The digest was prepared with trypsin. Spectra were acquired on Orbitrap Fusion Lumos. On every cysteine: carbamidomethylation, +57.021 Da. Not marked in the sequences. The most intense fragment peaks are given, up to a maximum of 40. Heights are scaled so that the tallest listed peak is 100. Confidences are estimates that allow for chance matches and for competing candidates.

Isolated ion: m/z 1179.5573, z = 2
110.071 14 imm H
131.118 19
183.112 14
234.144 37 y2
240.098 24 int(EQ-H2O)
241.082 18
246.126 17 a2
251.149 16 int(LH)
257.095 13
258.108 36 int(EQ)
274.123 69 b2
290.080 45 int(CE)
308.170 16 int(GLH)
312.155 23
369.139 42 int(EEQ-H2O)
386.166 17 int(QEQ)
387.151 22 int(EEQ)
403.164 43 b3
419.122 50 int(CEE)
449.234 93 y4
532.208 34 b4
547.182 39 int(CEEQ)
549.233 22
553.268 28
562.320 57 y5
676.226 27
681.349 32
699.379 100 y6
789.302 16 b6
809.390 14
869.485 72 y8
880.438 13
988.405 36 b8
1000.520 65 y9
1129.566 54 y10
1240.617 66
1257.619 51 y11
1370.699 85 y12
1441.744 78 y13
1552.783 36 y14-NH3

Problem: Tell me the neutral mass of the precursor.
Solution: 2357.100 Da. Working: subtract the proton mass 1.00728 from the m/z, then multiply by 2.

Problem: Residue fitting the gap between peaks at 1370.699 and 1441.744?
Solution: The spacing of 71.045 matches alanine (A), whose residue mass is 71.037.

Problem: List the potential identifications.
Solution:
1. ICEEQEQALQEMGLHLSQSK (confident)

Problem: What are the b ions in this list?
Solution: b2, b3, b4, b6 and b8.